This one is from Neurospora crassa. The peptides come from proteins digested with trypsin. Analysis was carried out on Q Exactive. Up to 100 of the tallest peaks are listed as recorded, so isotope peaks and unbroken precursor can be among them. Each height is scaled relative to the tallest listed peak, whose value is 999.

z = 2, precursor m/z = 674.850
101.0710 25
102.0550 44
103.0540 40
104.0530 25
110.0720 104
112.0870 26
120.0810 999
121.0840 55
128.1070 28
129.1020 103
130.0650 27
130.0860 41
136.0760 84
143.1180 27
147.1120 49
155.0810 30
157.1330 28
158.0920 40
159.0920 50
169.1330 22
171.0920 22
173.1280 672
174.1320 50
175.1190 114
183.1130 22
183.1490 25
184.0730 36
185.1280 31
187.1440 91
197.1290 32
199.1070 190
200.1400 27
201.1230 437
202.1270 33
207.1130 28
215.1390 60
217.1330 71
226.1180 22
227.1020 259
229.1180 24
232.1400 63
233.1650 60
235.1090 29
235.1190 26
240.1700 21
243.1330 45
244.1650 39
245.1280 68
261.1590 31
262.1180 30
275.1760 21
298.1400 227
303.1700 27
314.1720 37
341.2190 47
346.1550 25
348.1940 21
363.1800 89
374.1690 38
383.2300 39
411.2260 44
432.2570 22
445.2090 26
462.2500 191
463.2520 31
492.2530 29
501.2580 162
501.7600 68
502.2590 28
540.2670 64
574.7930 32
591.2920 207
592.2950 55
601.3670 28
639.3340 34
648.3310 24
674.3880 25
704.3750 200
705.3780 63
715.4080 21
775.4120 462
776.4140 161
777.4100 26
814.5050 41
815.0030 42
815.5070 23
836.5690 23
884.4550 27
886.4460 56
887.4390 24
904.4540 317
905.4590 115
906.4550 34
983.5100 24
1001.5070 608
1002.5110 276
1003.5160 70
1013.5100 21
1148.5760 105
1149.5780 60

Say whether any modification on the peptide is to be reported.
Negative.

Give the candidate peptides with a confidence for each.
SIFPEALEVMGR
Estimated probability: 0.99

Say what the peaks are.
[(120.0810, "imm. F"), (173.1280, "a2"), (1001.5070, "y9"), (775.4120, "y7"), (201.1230, "b2"), (904.4540, "y8"), (1002.5110, "y9 isotope"), (227.1020, "PE internal"), (298.1400, "PEA internal"), (591.2920, "y5"), (704.3750, "y6"), (462.2500, "y4"), (199.1070, "PE-CO internal"), (501.2580, "y9 2+"), (776.4140, "y7 isotope"), (905.4590, "y8 isotope"), (175.1190, "y1"), (1148.5760, "y10"), (363.1800, "y3"), (217.1330, "FP-CO internal"), (1003.5160, "y9 2nd isotope"), (245.1280, "FP internal"), (501.7600, "y9 2+ isotope"), (540.2670, "PEALE internal"), (232.1400, "y2"), (705.3780, "y6 isotope"), (1149.5780, "y10 isotope"), (215.1390, "LE-CO internal"), (233.1650, "IF-CO internal"), (886.4460, "y8-H2O"), (121.0840, "imm. F isotope"), (592.2950, "y5 isotope"), (174.1320, "a2 isotope"), (243.1330, "LE internal"), (411.2260, "PEAL internal"), (102.0550, "imm. E"), (158.0920, "y1-NH3"), (374.1690, "FPE internal"), (314.1720, "EAL internal"), (906.4550, "y8 2nd isotope"), (639.3340, "PEALEV internal"), (202.1270, "b2 isotope"), (574.7930, "y10 2+"), (463.2520, "y4 isotope"), (261.1590, "IF internal"), (185.1280, "AL internal"), (492.2530, "y9-H2O 2+"), (157.1330, "AL-CO internal"), (502.2590, "y9 2+ 2nd isotope"), (112.0870, "imm. R-NH3"), (445.2090, "FPEA internal"), (104.0530, "imm. M"), (346.1550, "y3-NH3"), (229.1180, "EV internal"), (183.1130, "b2-H2O"), (348.1940, "b3")]